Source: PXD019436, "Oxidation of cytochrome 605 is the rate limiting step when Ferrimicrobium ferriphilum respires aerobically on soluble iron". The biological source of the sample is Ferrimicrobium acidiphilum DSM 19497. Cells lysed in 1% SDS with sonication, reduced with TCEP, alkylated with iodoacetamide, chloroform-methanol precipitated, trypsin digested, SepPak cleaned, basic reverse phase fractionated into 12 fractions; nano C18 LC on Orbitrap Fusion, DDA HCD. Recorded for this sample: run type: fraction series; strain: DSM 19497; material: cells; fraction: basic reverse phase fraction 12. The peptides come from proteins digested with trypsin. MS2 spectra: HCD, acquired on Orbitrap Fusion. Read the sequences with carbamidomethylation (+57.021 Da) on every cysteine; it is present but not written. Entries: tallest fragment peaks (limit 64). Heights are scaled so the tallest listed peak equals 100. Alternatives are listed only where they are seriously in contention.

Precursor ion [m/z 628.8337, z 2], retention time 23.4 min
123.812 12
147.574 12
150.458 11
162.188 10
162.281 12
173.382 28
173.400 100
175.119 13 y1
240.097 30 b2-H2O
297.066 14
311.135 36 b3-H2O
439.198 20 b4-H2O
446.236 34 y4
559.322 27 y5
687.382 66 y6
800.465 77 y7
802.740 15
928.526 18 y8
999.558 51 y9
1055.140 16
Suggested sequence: EQAQLQIAAER
Match confidence: 99%
Mods: none | Intensity explained: 62% | Cleavages seen: 7 of 10 | Protein: ATP synthase subunit b (atpF, A0A0D8FWR0) | Neutral mass: 1255.653 Da | Order not shown by the fragments: E1-Q2, A8-E10